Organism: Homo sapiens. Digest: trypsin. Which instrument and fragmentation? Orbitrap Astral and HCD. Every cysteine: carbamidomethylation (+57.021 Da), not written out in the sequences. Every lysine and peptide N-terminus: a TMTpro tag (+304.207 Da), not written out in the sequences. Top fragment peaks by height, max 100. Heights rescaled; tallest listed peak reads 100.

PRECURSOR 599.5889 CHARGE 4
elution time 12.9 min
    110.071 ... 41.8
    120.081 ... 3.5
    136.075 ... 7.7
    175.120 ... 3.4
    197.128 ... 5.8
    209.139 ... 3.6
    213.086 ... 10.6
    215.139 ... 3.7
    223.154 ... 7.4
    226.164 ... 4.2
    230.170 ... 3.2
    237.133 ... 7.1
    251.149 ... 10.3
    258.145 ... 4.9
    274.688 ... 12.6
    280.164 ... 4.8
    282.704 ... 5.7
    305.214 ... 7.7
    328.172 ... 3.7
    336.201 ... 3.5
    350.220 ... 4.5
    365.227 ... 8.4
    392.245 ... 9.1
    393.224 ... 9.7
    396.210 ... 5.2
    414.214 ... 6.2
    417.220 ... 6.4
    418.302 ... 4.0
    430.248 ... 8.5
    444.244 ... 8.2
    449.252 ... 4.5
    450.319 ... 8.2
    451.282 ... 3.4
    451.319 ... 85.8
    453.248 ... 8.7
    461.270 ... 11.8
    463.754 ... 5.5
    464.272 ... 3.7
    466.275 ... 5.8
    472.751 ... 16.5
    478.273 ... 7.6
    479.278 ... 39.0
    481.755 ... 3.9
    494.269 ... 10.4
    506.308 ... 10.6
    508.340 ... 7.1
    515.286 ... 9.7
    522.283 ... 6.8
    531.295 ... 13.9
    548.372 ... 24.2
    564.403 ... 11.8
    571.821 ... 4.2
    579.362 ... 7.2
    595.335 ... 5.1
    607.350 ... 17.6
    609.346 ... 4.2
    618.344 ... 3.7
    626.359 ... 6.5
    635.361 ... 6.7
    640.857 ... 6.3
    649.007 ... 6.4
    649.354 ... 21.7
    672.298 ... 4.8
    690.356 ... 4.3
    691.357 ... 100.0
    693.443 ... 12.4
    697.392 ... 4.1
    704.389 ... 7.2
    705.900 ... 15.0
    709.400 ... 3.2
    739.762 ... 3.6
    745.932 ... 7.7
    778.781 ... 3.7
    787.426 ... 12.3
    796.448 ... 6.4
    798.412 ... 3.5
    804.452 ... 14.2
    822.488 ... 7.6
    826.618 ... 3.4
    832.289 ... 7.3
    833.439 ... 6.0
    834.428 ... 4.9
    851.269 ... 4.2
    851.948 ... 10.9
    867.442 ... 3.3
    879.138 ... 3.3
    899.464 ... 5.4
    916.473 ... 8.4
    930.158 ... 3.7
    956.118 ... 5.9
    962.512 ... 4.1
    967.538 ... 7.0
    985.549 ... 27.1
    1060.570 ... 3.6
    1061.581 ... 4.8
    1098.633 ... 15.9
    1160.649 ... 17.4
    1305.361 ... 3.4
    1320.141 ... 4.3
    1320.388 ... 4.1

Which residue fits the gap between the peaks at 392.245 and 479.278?
The residue mass of serine (S) is 87.032, which matches the gap of 87.033.

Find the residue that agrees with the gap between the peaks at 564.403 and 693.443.
Spacing 129.040 -> glutamate (E), residue mass 129.043.

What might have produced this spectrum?
SSPDLTGVVHIYEELK
P(correct): 99%

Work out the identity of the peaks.
y1	451.319
y1^2	226.164
y2	564.403
y2^2	282.704
y3	693.443
y4	822.488
y5	985.549
y6	1098.633
y7^2	618.344
y10^2	745.932
y11^2	796.448
y11^3	531.295
y13^3	607.350
b1	392.245
b2	479.278
b4	691.357
b5	804.452
b7	962.512
b8	1061.581
b9	1160.649
b10^2	649.354
b11^2	705.900
b12^2	787.426
b13^2	851.948
b14^2	916.473
y5-H2O	967.538
y7-H2O^2	609.346
b2-H2O	461.270
a2	451.282
p-NH3^4	595.335
LT-H2O internal	197.128
VH-CO internal	209.139
PD internal	213.086
LT internal	215.139
HI-CO internal	223.154
VH internal	237.133
HI internal	251.149
TGV internal	258.145
VVH internal	336.201
VHI internal	350.220
GVVH internal	393.224
HIY internal	414.214
imm(H)	110.071
imm(Y)	136.075
whole tag	305.214

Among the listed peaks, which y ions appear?
y1, y2, y3, y4, y5, y6, y7, y10, y11 and y13.

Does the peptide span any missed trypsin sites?
No, none.

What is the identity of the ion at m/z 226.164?
For m/z 226.164, the assignment is y1^2: the last residue (K), charge 2+.

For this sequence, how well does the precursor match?
By calculation the m/z is 599.5896, which means an error of -1.1 ppm.